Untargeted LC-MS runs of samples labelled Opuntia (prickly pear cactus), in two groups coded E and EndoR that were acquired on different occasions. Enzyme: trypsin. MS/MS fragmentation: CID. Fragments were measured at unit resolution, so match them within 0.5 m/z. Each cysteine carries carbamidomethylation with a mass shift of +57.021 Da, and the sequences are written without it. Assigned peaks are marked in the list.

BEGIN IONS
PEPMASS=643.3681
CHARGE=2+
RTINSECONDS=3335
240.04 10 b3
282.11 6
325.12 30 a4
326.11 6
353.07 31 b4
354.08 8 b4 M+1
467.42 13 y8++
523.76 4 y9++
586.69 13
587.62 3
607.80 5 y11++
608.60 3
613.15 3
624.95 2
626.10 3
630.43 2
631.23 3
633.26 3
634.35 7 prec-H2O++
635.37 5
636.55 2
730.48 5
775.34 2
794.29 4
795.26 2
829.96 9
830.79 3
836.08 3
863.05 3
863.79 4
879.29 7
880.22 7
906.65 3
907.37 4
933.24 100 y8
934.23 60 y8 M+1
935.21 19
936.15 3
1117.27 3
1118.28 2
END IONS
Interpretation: APAIPASLNLYR - 0.99
Modifications: none
Elemental formula: C59H96N16O16
Calculated mass: 1284.7190 Da
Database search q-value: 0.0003
Neutral mass: 1284.722 Da
Residues the ladder does not order: P2-A3, P5-R12